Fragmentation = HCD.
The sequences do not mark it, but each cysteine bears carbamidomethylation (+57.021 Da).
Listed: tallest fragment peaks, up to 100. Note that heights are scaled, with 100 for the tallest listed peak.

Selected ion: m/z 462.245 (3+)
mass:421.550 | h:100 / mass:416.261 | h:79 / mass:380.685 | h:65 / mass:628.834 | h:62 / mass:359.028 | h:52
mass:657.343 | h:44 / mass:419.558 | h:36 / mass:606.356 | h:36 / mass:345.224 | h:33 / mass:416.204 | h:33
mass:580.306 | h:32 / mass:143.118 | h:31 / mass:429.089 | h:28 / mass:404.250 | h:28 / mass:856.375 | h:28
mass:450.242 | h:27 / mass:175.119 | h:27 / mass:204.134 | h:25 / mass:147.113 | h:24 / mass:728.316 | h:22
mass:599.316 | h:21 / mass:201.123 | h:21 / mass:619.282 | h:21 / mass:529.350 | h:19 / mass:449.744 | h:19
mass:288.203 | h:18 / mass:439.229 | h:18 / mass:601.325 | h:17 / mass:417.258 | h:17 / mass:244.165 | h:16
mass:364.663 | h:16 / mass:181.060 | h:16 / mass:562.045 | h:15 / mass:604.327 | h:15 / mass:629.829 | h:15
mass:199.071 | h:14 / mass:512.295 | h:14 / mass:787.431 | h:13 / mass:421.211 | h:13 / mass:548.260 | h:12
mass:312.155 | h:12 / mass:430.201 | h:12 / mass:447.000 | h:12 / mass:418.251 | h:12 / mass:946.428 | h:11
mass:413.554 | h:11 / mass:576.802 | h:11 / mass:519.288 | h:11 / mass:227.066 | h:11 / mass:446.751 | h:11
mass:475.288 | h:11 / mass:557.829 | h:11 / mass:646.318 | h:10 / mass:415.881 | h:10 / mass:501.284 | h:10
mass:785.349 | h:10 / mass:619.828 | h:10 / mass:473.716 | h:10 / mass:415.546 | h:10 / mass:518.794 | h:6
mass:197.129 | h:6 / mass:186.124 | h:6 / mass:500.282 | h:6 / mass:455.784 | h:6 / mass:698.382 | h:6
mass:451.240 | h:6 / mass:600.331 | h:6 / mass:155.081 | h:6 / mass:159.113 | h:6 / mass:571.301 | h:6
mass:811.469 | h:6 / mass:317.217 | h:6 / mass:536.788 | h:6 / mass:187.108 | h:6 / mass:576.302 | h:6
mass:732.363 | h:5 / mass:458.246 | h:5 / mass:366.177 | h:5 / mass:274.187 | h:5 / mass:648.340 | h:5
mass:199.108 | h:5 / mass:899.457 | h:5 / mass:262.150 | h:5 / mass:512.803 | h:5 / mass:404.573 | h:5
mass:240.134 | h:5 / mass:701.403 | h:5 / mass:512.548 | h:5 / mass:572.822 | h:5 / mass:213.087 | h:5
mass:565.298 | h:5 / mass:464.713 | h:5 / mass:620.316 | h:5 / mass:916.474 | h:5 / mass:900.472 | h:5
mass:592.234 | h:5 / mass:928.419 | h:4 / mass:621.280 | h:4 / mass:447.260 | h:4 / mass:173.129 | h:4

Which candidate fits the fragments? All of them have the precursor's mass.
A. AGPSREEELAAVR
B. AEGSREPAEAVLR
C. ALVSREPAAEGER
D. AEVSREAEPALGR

AGPSREEELAAVR, labeled A. Matching the b and y ions to the spectrum gives 12 for A, 3 for B, 2 for C and 4 for D.

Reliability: almost certain, 99%
Ions assigned: 175.119 is y1; 274.187 is y2; 345.224 is y3; 416.261 is y4; 419.558 is y11+++; 451.240 is b5-H2O; 529.350 is y5; 536.788 is y9++; 571.301 is y10-H2O++; 580.306 is y10++; 619.828 is y11-H2O++; 620.316 is y11-NH3++; 628.834 is y11++; 648.340 is y12-H2O++; 657.343 is y12++; 728.316 is internal PSREEE; 787.431 is y7; 856.375 is b8; 916.474 is y8